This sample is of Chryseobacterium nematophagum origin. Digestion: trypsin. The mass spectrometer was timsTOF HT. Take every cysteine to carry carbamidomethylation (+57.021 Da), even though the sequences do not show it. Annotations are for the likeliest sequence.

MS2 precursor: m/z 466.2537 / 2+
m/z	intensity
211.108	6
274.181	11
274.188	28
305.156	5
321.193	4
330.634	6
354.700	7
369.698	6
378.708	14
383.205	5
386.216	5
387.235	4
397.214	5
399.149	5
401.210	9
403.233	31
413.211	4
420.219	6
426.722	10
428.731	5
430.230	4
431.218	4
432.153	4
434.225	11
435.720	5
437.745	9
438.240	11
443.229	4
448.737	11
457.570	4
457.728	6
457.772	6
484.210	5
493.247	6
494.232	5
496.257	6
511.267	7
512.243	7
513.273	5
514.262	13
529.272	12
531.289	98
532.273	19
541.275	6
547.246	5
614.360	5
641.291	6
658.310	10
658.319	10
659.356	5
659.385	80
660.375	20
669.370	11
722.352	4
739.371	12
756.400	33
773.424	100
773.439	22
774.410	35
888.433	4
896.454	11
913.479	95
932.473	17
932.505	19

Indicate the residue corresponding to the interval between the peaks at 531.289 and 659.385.
Observed 128.096, residue mass 128.095, matched to lysine (K).

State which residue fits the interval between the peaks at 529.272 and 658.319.
The residue mass of glutamate (E) is 129.043, which matches the gap of 129.047.

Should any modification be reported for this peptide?
Negative.

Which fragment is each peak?
274.188 is y2 +VR, 403.233 is y3 +E, 531.289 is y4 +Q, 659.385 is y5 +K, 773.424 is y6 +N, 437.745 is y7²⁺ +T, 401.210 is b4, 529.272 is b5 +Q, 658.319 is b6 +E, 513.273 is y4-H2O, 514.262 is y4-NH3, 321.193 is y5-H2O²⁺, 756.400 is y6-NH3, 378.708 is y6-NH3²⁺, 428.731 is y7-H2O²⁺, 383.205 is b4-H2O, 511.267 is b5-H2O, 512.243 is b5-NH3, 641.291 is b6-NH3, 739.371 is b7-H2O

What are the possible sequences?
  GTNKQEVR [0.99]

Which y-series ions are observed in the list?
y2, y3, y4, y5, y6 and y7.